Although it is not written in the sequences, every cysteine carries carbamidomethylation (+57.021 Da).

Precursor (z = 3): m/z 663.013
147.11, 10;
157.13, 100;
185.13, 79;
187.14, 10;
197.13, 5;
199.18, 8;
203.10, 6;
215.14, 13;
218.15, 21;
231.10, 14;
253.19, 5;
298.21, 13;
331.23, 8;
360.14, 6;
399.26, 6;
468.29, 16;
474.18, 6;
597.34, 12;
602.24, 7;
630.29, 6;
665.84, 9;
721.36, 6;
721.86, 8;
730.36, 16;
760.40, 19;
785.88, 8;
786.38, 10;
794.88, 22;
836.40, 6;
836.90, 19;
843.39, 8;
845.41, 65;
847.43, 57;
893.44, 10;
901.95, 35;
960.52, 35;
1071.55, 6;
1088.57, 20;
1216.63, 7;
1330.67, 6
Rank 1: ALITEENQQLSYEHIAK
Assignment confidence: firm
Other candidates: nothing close
Modified residues: none
Monoisotopic mass: 1986.0058 Da
Matched intensity: 95%
Source protein: Titin (TTN, Q8WZ42)
Position in protein: 3766-3782
Precursor neutral mass: 1986.017 Da
Fragment assignments:
147.11, 10 <y1>;
157.13, 100 <a2>;
185.13, 79 <b2>;
187.14, 10 <IT-CO internal>;
197.13, 5 <IT-H2O internal>;
199.18, 8 <?>;
203.10, 6 <TE-CO internal>;
215.14, 13 <IT internal>;
218.15, 21 <y2>;
231.10, 14 <TE internal>;
253.19, 5 <?>;
298.21, 13 <b3>;
331.23, 8 <y3>;
360.14, 6 <TEE internal>;
399.26, 6 <b4>;
468.29, 16 <y4>;
474.18, 6 <TEEN internal>;
597.34, 12 <y5>;
602.24, 7 <?>;
630.29, 6 <?>;
665.84, 9 <y11++>;
721.36, 6 <y12-H2O++>;
721.86, 8 <y12-NH3++>;
730.36, 16 <y12++>;
760.40, 19 <y6>;
785.88, 8 <y13-H2O++>;
786.38, 10 <y13-NH3++>;
794.88, 22 <y13++>;
836.40, 6 <y14-H2O++>;
836.90, 19 <y14-NH3++>;
843.39, 8 <?>;
845.41, 65 <y14++>;
847.43, 57 <y7>;
893.44, 10 <y15-NH3++>;
901.95, 35 <y15++>;
960.52, 35 <y8>;
1071.55, 6 <y9-NH3>;
1088.57, 20 <y9>;
1216.63, 7 <y10>;
1330.67, 6 <y11>

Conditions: The sample was sourced from Homo sapiens. Conditions of this sample: clinical group: histologically normal; time: adult; material: heart; extract: basic reversed-phase peptide fractionation; method: basic reversed-phase fractionation, LTQ Orbitrap Velos; fraction: 02. MS2 fragmentation method: HCD.